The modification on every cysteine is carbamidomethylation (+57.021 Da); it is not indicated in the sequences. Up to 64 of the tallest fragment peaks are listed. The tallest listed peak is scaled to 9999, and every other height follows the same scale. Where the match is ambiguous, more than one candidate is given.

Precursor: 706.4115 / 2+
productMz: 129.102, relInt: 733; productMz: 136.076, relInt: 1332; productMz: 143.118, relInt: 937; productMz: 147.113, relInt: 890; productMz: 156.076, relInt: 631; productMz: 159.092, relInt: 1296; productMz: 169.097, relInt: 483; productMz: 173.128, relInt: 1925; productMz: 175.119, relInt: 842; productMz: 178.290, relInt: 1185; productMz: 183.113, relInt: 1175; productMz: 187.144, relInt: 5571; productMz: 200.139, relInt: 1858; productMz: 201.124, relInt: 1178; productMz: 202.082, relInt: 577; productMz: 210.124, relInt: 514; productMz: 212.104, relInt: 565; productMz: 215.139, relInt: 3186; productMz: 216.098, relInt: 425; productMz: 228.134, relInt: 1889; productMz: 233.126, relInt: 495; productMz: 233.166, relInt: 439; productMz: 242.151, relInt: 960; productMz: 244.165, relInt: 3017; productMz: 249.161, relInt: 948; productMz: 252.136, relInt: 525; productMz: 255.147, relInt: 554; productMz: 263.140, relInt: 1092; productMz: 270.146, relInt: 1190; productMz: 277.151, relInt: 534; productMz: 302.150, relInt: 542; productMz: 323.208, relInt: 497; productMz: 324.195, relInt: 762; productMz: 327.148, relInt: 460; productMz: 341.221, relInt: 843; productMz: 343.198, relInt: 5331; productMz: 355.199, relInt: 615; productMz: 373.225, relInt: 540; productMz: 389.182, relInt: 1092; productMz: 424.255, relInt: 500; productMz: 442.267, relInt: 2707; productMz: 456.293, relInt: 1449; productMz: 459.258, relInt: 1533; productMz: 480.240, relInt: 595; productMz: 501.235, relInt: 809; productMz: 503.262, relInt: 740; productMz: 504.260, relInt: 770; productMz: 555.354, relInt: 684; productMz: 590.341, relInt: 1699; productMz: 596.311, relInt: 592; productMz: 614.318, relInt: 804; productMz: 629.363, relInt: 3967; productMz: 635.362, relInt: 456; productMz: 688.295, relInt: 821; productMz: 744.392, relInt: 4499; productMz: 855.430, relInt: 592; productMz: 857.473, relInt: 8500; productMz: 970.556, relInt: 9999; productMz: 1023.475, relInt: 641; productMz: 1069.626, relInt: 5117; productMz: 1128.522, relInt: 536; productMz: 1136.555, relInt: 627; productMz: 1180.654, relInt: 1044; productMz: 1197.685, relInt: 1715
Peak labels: y1-H2O (129.102) | y1 (147.113) | int(LS-CO) (173.128) | int(LS-H2O) (183.113) | a2 (187.144) | int(QV-CO) (200.139) | int(LS) (201.124) | b2 (215.139) | int(SQ) (216.098) | int(QV) (228.134) | int(LQ) (242.151) | y2 (244.165) | int(LQV) (341.221) | b3 (343.198) | y3-NH3 (355.199) | b4-H2O (424.255) | b4 (442.267) | y4 (459.258) | b5 (555.354) | y11-H2O++ (590.341) | y6 (629.363) | y7 (744.392) | y8 (857.473) | y9 (970.556) | y10 (1069.626) | y11-NH3 (1180.654) | y11 (1197.685)
Best match: TLQVIIDGLSQPK (prob. 0.99)
Mods: none
Elemental formula: C63H110N16O20
Theoretical neutral mass: 1410.8082 Da
Mass error: +0.2 ppm
Matched intensity: 72%
Source protein: S1 RNA-binding domain-containing protein 1 (Srbd1, Q497V5)
Position in protein: 868-880
Taxon: Mus musculus
Peptide ends: one end was not made by the enzyme
Order not fixed by the main ion series: T1-L2, G8-L9, S10-Q11

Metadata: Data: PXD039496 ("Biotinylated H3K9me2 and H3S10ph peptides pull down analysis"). The sample was prepared from Mus musculus. Conditions of this sample: strain: EGFP-SSC cell line; material: spermatogonial stem cell lysate; treatment: H3K9me2 peptide bait; time: 48 h differentiation co-culture; extract: biotin-streptavidin peptide pull-down, on-bead digest. Proteins were cut into peptides with trypsin. The mass spectrometer was Orbitrap Fusion Lumos. Note that fragments of known charge are reported as if singly charged.